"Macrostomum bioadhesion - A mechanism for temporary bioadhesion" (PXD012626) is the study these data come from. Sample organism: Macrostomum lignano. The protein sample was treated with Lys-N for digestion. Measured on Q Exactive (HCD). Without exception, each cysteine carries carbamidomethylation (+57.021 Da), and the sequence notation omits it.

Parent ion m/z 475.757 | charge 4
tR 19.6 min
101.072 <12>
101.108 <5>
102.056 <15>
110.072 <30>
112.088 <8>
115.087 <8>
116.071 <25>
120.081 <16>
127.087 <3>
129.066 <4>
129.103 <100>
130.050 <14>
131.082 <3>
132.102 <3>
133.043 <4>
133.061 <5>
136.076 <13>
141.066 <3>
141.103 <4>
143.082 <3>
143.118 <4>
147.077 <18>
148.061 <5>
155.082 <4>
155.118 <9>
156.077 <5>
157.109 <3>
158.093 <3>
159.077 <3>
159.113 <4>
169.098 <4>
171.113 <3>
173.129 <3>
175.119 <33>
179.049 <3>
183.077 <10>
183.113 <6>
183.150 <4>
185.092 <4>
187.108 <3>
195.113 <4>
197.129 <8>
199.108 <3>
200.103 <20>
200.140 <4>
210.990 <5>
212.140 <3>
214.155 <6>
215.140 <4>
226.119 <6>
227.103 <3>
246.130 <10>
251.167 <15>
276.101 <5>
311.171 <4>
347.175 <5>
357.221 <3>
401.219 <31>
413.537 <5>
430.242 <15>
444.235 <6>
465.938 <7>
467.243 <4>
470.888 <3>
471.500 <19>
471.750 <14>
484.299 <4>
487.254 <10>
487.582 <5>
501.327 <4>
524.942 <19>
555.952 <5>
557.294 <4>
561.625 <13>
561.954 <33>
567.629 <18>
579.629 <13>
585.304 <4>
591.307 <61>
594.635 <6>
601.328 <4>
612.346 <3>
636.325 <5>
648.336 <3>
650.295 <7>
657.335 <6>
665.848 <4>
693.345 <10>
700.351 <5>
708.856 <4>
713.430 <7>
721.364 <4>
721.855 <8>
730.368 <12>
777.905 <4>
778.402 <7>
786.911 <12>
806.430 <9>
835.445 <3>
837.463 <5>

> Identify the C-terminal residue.
R, arginine.

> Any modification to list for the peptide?
Negative.

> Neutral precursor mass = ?
Subtract 1.00728 from the m/z and multiply the result by 4: 1898.999 Da.

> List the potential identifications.
- KAQLEEARDQTEAVRR [99%]

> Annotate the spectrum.
175.119 = y(1), 501.327 = y(4), 251.167 = y(4)++, 430.242 = y(7)++, 601.328 = y(10)++, 401.219 = y(10)+++, 665.848 = y(11)++, 444.235 = y(11)+++, 730.368 = y(12)++, 786.911 = y(13)++, 524.942 = y(13)+++, 567.629 = y(14)+++, 591.307 = y(15)+++, 200.140 = b(2), 585.304 = b(10)++, 700.351 = b(12)++, 157.109 = y(1)-H2O, 158.093 = y(1)-NH3, 484.299 = y(4)-NH3, 557.294 = y(9)-NH3++, 657.335 = y(11)-NH3++, 721.364 = y(12)-H2O++, 721.855 = y(12)-NH3++, 777.905 = y(13)-H2O++, 778.402 = y(13)-NH3++, 183.113 = b(2)-NH3, 311.171 = b(3)-NH3, 212.140 = b(4)-H2O++, 101.108 = a(1), 471.500 = prec-NH3++++, 101.072 = Imm-Q, 102.056 = Imm-E, 112.088 = Imm-R-NH3, 471.750 = prec-NH3++++ 13C

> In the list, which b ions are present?
b2, b10 and b12.

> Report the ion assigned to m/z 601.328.
You are looking at y(10)++ at m/z 601.328, which corresponds to the last 10 residues (ARDQTEAVRR), charge 2+.

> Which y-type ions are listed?
y1, y4, y7, y10, y11, y12, y13, y14 and y15.

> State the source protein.
Paramyosin (A0A1I8JI03), residues 1511 to 1526 (shared; other genes: 9).